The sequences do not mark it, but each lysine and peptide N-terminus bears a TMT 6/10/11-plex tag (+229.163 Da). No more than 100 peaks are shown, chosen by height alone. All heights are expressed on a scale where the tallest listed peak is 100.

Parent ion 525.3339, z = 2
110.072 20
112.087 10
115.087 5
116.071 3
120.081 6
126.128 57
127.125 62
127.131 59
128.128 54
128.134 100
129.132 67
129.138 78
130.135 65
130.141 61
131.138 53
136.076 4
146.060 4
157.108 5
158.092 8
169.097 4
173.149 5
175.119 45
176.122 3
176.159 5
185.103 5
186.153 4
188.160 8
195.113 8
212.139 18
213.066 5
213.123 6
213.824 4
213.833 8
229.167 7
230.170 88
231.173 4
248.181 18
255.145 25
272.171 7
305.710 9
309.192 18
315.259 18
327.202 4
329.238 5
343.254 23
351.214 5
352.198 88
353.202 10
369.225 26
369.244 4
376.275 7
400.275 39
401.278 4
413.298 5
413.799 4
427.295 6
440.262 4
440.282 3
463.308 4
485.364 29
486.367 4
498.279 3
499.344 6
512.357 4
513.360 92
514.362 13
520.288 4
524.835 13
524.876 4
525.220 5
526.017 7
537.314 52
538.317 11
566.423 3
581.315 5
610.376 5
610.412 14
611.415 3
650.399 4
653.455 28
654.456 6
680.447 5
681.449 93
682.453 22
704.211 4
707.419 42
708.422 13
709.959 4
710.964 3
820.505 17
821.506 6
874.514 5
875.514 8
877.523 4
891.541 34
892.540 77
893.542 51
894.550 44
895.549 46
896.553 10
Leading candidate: LGLPAPPR
Estimated confidence: 99%
Next best: n/a
Chemical formula: C46[13C]4H85N12[15N]O11; Theoretical neutral mass: 1048.6596 Da; Mass error: -6.1 ppm; Share of listed intensity explained: 72%; Cleavages seen: 7 of 7; Observed mass: 1048.653 Da; Stretches of unproven order: none
Annotated peaks:
| m/z | ion |
|---|---|
| 112.087 | imm R-NH3 |
| 126.128 | reporter |
| 127.125 | reporter |
| 127.131 | reporter |
| 128.128 | reporter |
| 128.134 | reporter |
| 129.132 | reporter |
| 129.138 | reporter |
| 130.135 | reporter |
| 130.141 | reporter |
| 131.138 | reporter |
| 157.108 | y1-H2O |
| 158.092 | y1-NH3 |
| 169.097 | PA internal |
| 175.119 | y1 |
| 176.122 | y1 13C |
| 195.113 | PP internal |
| 230.170 | whole tag |
| 231.173 | whole tag 13C |
| 255.145 | y2-NH3 |
| 272.171 | y2 |
| 315.259 | a1 |
| 343.254 | b1 |
| 351.214 | y3-H2O |
| 352.198 | y3-NH3 |
| 353.202 | y3-NH3 13C |
| 369.225 | y3 |
| 400.275 | b2 |
| 401.278 | b2 13C |
| 440.262 | y4 |
| 485.364 | a3 |
| 486.367 | a3 13C |
| 513.360 | b3 |
| 514.362 | b3 13C |
| 520.288 | y5-NH3 |
| 537.314 | y5 |
| 538.317 | y5 13C |
| 610.412 | b4 |
| 611.415 | b4 13C |
| 650.399 | y6 |
| 653.455 | a5 |
| 654.456 | a5 13C |
| 681.449 | b5 |
| 682.453 | b5 13C |
| 707.419 | y7 |
| 708.422 | y7 13C |

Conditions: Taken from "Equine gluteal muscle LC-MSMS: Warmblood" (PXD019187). The sample material stems from Equus caballus. Sample details: strain: Warmblood; material: gluteus medius muscle; mixed groups: myofibrillar myopathy and control horses in one TMT10 set; extract: RIPA buffer protein extract, tryptic peptides. Protease for the digest: trypsin. Which instrument? Q Exactive HF.